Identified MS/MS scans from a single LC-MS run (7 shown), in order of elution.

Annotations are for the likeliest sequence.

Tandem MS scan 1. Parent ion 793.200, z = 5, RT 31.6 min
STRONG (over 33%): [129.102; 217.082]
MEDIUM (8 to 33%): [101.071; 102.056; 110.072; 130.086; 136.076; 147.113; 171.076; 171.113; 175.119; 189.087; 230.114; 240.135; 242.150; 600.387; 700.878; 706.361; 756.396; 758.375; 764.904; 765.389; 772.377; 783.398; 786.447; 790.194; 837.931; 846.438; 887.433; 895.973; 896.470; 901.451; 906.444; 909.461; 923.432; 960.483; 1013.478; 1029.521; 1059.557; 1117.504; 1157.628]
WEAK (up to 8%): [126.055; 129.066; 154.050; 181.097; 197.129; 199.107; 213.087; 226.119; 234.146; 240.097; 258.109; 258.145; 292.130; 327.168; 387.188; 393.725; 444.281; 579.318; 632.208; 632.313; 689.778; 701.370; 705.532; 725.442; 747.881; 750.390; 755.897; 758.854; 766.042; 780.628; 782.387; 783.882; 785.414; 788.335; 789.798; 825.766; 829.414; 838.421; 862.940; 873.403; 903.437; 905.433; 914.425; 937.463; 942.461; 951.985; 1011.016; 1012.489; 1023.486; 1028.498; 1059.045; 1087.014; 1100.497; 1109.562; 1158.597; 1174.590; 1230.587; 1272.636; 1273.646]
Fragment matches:
y1: 147.11
y2: 234.15
y4: 444.28
y5: 600.39
y7: 786.45
y7(2+): 393.73
y9: 1029.52
y10: 1157.63
y10(2+): 579.32
y11: 1272.64
y12(2+): 700.88
y13(2+): 764.90
y14(2+): 846.44
y15(2+): 895.97
y18(2+): 1059.05
y18(3+): 706.36
y19(2+): 1109.56
y21(3+): 825.77
b2: 217.08
b4: 387.19
b7: 772.38
b10: 1117.50
b11: 1230.59
b16(2+): 923.43
y1-H2O: 129.10
y1-NH3: 130.09
y9-NH3: 1012.49
y13-H2O(2+): 755.90
y13-NH3(2+): 756.40
y14-NH3(2+): 837.93
b16-H2O(2+): 914.43
b18-H2O(2+): 1013.48
a2: 189.09
prec-NH3(5+): 789.80
int. IG: 171.11
int. TP-H2O: 181.10
int. TP: 199.11
int. TQ: 230.11
int. QE-H2O: 240.10
int. EK-H2O: 240.14
int. LQ: 242.15
int. QE: 258.11
int. EK: 258.15
int. YQ: 292.13
int. PTQ: 327.17
imm(Q): 101.07
imm(E): 102.06
imm(Y): 136.08
y15(2+)+i: 896.47
y11+i: 1273.65
Sequence: SEIGEKQDTELQEKETPTQVYQKDKQDADRPLSK (99%)
Modified residues: none
Monoisotopic mass: 3960.9552 Da
Explained intensity: 65%
Bond coverage: 20 of 33
Protein match: Centrosomal protein of 170 kDa (CEP170, Q5SW79)
Organism: Homo sapiens
Precursor neutral mass: 3960.964 Da

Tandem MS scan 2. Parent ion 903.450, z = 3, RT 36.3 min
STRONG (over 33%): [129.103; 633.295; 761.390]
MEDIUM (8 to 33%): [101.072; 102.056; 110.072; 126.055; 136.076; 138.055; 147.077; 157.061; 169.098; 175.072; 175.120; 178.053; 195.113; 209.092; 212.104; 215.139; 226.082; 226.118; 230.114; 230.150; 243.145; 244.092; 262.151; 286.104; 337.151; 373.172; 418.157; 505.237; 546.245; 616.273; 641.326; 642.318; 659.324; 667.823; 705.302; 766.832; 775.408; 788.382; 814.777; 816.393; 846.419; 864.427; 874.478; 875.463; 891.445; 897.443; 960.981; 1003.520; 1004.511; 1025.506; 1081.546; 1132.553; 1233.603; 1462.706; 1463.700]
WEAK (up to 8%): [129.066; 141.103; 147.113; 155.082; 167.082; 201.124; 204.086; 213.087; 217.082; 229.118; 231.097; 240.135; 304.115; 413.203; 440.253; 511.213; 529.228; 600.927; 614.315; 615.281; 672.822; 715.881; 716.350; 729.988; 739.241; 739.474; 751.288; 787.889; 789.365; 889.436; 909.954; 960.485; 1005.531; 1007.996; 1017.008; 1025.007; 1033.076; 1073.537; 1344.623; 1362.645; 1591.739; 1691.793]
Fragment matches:
y1: 175.12
y2: 262.15
y4: 505.24
y5: 633.30
y6: 761.39
y7: 874.48
y8: 1003.52
y9: 1132.55
y10: 1233.60
y12: 1462.71
y13: 1591.74
y15(2+): 909.95
y16(2+): 960.49
y17(2+): 1025.01
y18(2+): 1081.55
b2: 175.07
b3: 304.12
b4: 418.16
b5: 546.25
b6: 659.32
b7: 788.38
b8: 889.44
y5-H2O: 615.28
y5-NH3: 616.27
y11-NH3: 1344.62
y11-NH3(2+): 672.82
b2-H2O: 157.06
b3-H2O: 286.10
b5-NH3: 529.23
b6-H2O: 641.33
b6-NH3: 642.32
b11-H2O(2+): 614.32
a2: 147.08
prec-NH3(3+): 897.44
int. VE-CO: 201.12
int. TQ-H2O: 212.10
int. ET-H2O: 213.09
int. SE: 217.08
int. EN-H2O: 226.08
int. VE: 229.12
int. TQ: 230.11
int. TK: 230.15
int. ET: 231.10
int. NK: 243.15
int. EN: 244.09
imm(Q): 101.07
imm(E): 102.06
y16(2+)+i: 960.98
y17(2+)+i: 1025.51
y12+i: 1463.70
Sequence: SSENKLETKVETQTEELKQNESR isolated at M+1 (90%)
Modified residues: none
Monoisotopic mass: 2706.3308 Da
Explained intensity: 55%
Bond coverage: 18 of 22
Protein match: Nipped-B-like protein (NIPBL, Q6KC79)
Organism: Homo sapiens
Precursor neutral mass: 2707.328 Da (M+1 peak)

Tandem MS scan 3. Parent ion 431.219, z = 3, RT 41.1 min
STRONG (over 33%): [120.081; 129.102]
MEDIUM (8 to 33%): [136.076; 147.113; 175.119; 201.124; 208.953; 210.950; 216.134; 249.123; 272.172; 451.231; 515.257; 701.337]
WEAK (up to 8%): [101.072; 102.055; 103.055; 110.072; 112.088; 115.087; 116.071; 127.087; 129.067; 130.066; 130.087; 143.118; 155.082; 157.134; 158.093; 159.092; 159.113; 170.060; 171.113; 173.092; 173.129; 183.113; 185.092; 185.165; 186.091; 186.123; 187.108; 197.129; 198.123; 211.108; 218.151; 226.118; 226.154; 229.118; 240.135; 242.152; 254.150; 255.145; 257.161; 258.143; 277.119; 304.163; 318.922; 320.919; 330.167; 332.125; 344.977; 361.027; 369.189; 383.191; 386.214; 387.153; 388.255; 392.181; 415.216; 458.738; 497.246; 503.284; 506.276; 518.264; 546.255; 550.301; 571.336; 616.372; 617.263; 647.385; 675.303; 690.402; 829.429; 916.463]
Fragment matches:
y1: 175.12
y2: 272.17
y3: 386.21
y4: 515.26
y5: 701.34
y6: 829.43
y6(2+): 415.22
y7: 916.46
y7(2+): 458.74
b2: 277.12
y1-NH3: 158.09
y2-NH3: 255.15
y3-NH3: 369.19
y4-H2O: 497.25
a2: 249.12
int. VS-CO: 159.11
int. VS: 187.11
int. SK-H2O: 198.12
int. EV-CO: 201.12
int. EV-H2O: 211.11
int. SK: 216.13
int. EV: 229.12
imm(E): 102.06
imm(R-NH3): 112.09
imm(F): 120.08
imm(W): 159.09
Sequence: FEVSKWENPR (99%)
Modified residues: none
Monoisotopic mass: 1290.6357 Da
Explained intensity: 51%
Bond coverage: 8 of 9
Protein match: 2'-5'-oligoadenylate synthase 3 (OAS3, Q9Y6K5)
Organism: Homo sapiens
Precursor neutral mass: 1290.635 Da

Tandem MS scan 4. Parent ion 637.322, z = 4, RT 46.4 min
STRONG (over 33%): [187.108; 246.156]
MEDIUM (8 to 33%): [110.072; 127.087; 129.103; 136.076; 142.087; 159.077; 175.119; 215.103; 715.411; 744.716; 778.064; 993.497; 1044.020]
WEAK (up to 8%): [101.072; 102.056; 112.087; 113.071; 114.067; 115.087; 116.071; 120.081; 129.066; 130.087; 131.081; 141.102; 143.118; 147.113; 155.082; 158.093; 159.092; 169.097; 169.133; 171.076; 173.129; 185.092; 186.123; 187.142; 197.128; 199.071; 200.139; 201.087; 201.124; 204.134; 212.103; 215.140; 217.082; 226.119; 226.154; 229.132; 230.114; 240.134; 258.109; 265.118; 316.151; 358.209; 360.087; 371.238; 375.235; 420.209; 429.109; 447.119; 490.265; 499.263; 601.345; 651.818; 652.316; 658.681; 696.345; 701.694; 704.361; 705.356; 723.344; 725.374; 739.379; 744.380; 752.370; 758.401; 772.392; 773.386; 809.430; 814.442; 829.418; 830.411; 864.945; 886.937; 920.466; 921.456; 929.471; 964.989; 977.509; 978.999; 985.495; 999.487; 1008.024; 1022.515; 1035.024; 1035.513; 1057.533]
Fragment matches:
y1: 175.12
y2: 246.16
y6: 704.36
y8(2+): 499.26
y11(2+): 696.35
y16(3+): 658.68
y17(3+): 701.69
y18(3+): 725.37
y19(3+): 744.38
y20(3+): 778.06
b2: 215.10
b3: 316.15
y1-NH3: 158.09
y2-NH3: 229.13
y14-NH3(2+): 886.94
y16-NH3(2+): 979.00
a2: 187.11
int. GA: 129.07
int. TG-CO: 131.08
int. TG: 159.08
int. VT-CO: 173.13
int. AE: 201.09
int. VT: 201.12
int. TGA-H2O: 212.10
int. TGA: 230.11
int. QE: 258.11
imm(Q): 101.07
imm(E): 102.06
imm(H): 110.07
imm(R-NH3): 112.09
y19(3+)+i: 744.72
Sequence: DVTGAEALLERHQEHRTEIDAR (99%)
Modified residues: none
Monoisotopic mass: 2545.2633 Da
Explained intensity: 56%
Bond coverage: 10 of 21
Protein match: Spectrin alpha chain, non-erythrocytic 1 (SPTAN1, Q13813)
Organism: Homo sapiens
Precursor neutral mass: 2545.259 Da

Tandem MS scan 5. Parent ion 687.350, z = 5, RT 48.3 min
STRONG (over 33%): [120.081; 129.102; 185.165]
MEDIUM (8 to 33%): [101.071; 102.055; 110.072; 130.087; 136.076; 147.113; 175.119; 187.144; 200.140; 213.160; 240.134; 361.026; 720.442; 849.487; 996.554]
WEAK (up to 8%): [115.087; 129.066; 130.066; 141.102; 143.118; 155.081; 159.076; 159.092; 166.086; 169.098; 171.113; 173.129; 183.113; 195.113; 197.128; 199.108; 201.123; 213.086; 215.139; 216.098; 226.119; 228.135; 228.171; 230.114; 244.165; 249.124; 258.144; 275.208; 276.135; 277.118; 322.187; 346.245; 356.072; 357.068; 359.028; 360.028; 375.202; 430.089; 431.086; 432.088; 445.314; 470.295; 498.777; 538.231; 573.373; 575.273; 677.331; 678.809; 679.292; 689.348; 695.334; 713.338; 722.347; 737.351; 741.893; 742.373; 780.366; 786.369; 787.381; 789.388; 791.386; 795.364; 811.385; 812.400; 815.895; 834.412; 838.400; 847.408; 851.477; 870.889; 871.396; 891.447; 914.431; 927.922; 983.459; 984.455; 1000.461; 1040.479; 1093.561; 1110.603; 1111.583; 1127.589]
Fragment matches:
y1: 147.11
y2: 275.21
y3: 346.25
y4: 445.31
y5: 573.37
y6: 720.44
y7: 849.49
y8: 996.55
y8(2+): 498.78
y9: 1110.60
b2: 213.16
b4: 470.30
b20(3+): 737.35
y1-H2O: 129.10
y1-NH3: 130.09
y9-NH3: 1093.56
a2: 185.17
int. LNF: 375.20
int. NFEF: 538.23
imm(Q): 101.07
imm(E): 102.06
imm(H): 110.07
imm(F): 120.08
Sequence: IVKEPTSHDNKDIC(+57.02)KSDAGNLNFEFQVAKK (90%)
Modified residues: carbamidomethylation on C14
Monoisotopic mass: 3431.7144 Da
Explained intensity: 50%
Bond coverage: 12 of 29
Protein match: E3 SUMO-protein ligase RanBP2 (RANBP2, P49792)
Organism: Homo sapiens
Precursor neutral mass: 3431.714 Da

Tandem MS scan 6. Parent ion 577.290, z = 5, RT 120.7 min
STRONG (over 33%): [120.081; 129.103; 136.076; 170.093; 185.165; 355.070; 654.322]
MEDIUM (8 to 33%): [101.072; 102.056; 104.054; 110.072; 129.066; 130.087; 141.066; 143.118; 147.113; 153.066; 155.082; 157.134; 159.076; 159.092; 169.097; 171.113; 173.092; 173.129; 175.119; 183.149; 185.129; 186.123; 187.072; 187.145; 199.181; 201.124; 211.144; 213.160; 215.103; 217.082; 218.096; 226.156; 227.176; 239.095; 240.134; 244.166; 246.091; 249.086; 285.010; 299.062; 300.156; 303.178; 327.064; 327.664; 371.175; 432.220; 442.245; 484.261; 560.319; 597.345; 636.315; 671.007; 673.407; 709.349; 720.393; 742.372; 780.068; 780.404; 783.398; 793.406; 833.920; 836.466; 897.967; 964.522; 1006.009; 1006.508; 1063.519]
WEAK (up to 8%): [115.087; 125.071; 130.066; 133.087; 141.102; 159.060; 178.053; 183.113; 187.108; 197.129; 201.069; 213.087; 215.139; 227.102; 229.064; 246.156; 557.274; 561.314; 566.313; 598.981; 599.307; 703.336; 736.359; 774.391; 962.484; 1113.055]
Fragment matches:
y1: 175.12
y2: 303.18
y3: 432.22
y4: 560.32
y6: 836.47
y7: 964.52
y12(2+): 783.40
y13(2+): 833.92
y14(2+): 897.97
y14(3+): 598.98
y15(2+): 962.48
y16(2+): 1006.01
y16(3+): 671.01
y17(2+): 1063.52
y17(3+): 709.35
y18(2+): 1113.06
y18(3+): 742.37
y19(3+): 780.07
b2: 246.09
y12-H2O(2+): 774.39
b2-NH3: 229.06
a2: 218.10
int. DAI: 300.16
imm(Q): 101.07
imm(E): 102.06
imm(M): 104.05
imm(Y): 136.08
y19(3+)+i: 780.40
y16(2+)+i: 1006.51
Sequence: NMDAIIVDSEKTGRDC(+57.02)IQYIKEQR (99%)
Modified residues: carbamidomethylation on C16
Monoisotopic mass: 2881.4062 Da
Explained intensity: 35%
Bond coverage: 15 of 23
Protein match: Structural maintenance of chromosomes protein 1A (SMC1A, Q14683)
Organism: Homo sapiens
Precursor neutral mass: 2881.414 Da

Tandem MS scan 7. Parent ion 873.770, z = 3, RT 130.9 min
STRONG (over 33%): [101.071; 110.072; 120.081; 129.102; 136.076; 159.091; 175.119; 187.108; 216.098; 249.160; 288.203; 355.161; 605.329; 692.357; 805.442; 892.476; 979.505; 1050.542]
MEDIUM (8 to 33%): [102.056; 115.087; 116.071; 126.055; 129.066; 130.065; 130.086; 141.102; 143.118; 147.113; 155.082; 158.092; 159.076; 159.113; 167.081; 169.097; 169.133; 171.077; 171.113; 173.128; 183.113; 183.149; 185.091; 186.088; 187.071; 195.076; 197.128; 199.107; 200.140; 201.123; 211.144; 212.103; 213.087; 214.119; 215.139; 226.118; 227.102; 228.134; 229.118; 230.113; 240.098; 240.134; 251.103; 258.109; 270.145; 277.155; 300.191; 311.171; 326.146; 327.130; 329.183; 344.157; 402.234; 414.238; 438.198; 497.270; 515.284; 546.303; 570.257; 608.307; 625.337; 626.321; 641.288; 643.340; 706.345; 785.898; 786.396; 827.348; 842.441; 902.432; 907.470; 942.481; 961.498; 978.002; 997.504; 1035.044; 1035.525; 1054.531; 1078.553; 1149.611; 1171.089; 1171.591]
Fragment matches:
y1: 175.12
y2: 288.20
y5: 605.33
y6: 692.36
y7: 805.44
y8: 892.48
y9: 979.51
y10: 1050.54
y11: 1149.61
b2: 187.11
b3: 300.19
b4: 414.24
b5: 515.28
b6: 643.34
b9: 997.50
y1-NH3: 158.09
y9-H2O: 961.50
b2-H2O: 169.10
b5-H2O: 497.27
a2: 159.11
int. AGE-H2O: 240.10
int. AGE: 258.11
int. LNT-H2O: 311.17
int. NTQ-H2O: 326.15
int. LNT: 329.18
int. NTQ: 344.16
int. QPE: 355.16
int. PEQTNA: 641.29
imm(Q): 101.07
imm(E): 102.06
Sequence: SVLNTQPEQTNAGEVASSLSSTEIR isolated at M+1 (90%)
Modified residues: none
Monoisotopic mass: 2617.2831 Da
Explained intensity: 39%
Bond coverage: 15 of 24
Protein match: Histone-lysine N-methyltransferase NSD3 (NSD3, Q9BZ95)
Organism: Homo sapiens
Precursor neutral mass: 2618.288 Da (M+1 peak)

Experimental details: The sample comes from Homo sapiens. The sample: material: peripheral blood mononuclear cells; treatment: inflammatory stimulation; extract: nuclear proteins; method: Q Exactive LC-MS/MS. Proteins were cut into peptides with trypsin. MS/MS fragmentation: HCD.